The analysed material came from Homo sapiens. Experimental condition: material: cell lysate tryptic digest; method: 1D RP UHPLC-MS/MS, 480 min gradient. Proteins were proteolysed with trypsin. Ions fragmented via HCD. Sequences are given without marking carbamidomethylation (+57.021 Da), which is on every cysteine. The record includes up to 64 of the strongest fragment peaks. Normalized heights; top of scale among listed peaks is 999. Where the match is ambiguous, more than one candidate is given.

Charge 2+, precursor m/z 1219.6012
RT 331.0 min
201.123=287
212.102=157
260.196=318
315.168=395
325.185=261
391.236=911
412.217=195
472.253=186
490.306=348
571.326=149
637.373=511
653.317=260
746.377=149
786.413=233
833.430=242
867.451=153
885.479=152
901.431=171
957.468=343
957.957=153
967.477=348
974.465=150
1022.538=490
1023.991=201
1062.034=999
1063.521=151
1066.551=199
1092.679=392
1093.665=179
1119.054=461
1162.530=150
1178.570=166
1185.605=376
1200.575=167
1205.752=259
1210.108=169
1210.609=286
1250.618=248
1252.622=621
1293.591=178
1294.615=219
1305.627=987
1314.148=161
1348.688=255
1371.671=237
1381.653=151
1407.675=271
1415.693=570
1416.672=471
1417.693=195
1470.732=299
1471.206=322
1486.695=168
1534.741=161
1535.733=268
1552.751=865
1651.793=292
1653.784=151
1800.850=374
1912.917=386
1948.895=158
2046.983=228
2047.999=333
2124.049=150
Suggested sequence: SINPLGGFVHYGEVTNDFVMLK with an M+1 precursor
Conf.: very likely, 90%
Alternative assignments: none found
PTMs: none | Calculated mass: 2436.2148 Da | Share of listed intensity explained: 65% | Bonds covered: 14 of 21 | Protein: Large ribosomal subunit protein uL3 (RPL3, P39023) | Location: 313-334 | Neutral mass: 2437.188 Da (M+1 peak) | Order not shown by the fragments: S1-I2, G6-F8, G12-E13, T15-D17, L21-K22
Assignments:
201.123=287 <b2>
212.102=157 <int NP>
260.196=318 <y2>
315.168=395 <b3>
325.185=261 <int INP>
391.236=911 <y3>
412.217=195 <b4>
472.253=186 <int PLGGF>
490.306=348 <y4>
571.326=149 <int PLGGFV>
637.373=511 <y5>
653.317=260 <none>
746.377=149 <none>
786.413=233 <b8>
833.430=242 <none>
867.451=153 <none>
885.479=152 <b9>
901.431=171 <none>
957.468=343 <none>
957.957=153 <none>
967.477=348 <y8>
974.465=150 <b18++>
1022.538=490 <b10>
1023.991=201 <b19++>
1062.034=999 <y19++>
1063.521=151 <none>
1066.551=199 <y9>
1092.679=392 <none>
1093.665=179 <none>
1119.054=461 <y20++>
1162.530=150 <none>
1178.570=166 <y10-NH3>
1185.605=376 <b11>
1200.575=167 <none>
1205.752=259 <none>
1210.108=169 <prec-H2O++>
1210.609=286 <prec-NH3++>
1250.618=248 <none>
1252.622=621 <y11>
1293.591=178 <none>
1294.615=219 <none>
1305.627=987 <none>
1314.148=161 <none>
1348.688=255 <none>
1371.671=237 <b13>
1381.653=151 <none>
1407.675=271 <none>
1415.693=570 <y12>
1416.672=471 <none>
1417.693=195 <none>
1470.732=299 <b14>
1471.206=322 <none>
1486.695=168 <none>
1534.741=161 <y13-H2O>
1535.733=268 <y13-NH3>
1552.751=865 <y13>
1651.793=292 <y14>
1653.784=151 <none>
1800.850=374 <b17>
1912.917=386 <y17>
1948.895=158 <none>
2046.983=228 <b19>
2047.999=333 <b19 13C>
2124.049=150 <none>